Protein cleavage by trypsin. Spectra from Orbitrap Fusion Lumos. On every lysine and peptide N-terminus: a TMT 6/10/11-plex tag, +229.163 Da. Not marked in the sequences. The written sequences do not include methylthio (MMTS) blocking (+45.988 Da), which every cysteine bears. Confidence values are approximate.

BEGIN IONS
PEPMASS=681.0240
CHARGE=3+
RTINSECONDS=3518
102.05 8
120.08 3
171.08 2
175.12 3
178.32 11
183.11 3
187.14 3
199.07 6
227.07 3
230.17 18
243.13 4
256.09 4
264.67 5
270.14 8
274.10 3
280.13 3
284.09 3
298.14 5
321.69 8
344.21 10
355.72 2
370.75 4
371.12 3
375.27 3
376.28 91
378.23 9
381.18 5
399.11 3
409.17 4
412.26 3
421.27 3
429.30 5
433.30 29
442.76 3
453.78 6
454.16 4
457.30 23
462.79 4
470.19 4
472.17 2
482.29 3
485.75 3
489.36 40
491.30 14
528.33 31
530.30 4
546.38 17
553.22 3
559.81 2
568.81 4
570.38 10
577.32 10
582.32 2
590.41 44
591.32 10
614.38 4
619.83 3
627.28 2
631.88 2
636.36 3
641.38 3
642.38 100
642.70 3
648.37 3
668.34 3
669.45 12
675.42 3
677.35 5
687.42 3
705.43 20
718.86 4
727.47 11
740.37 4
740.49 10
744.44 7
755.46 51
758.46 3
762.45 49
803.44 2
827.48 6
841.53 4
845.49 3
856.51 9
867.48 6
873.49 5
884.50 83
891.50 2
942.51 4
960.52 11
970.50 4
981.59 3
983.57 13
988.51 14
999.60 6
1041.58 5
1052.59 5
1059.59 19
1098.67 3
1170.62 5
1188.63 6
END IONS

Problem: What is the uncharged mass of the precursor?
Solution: 2040.050 Da [(m/z − 1.00728) × 3].

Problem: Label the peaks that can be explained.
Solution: 376.28 y1; 489.36 y2; 590.41 y3; 705.43 y4; 762.45 y5; 891.50 y6; 344.21 b1; 457.30 b2; 528.33 b3; 642.38 b4; 755.46 b5; 884.50 b6; 983.57 b7; 687.42 y4-H2O; 744.44 y5-H2O; 873.49 y6-H2O; 960.52 y7-H3PO4; 1059.59 y8-H3PO4; 530.30 y8-H3PO4++; 1188.63 y9-H3PO4; 867.48 b6-NH3; 1052.59 b8-H3PO4; 429.30 a2; 614.38 a4; 727.47 a5; 856.51 a6; 648.37 p-H3PO4+++; 243.13 internal LE; 256.09 internal GDT-H2O; 274.10 internal GDT; 102.05 immonium E; 230.17 tag ion

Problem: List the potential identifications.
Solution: NLANLEVS(ph)EGDTIK, probability 99%

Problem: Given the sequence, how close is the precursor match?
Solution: The m/z calculates to 681.0255, so the error is -2.2 ppm.

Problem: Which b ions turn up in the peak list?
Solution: b1, b2, b3, b4, b5, b6 and b7.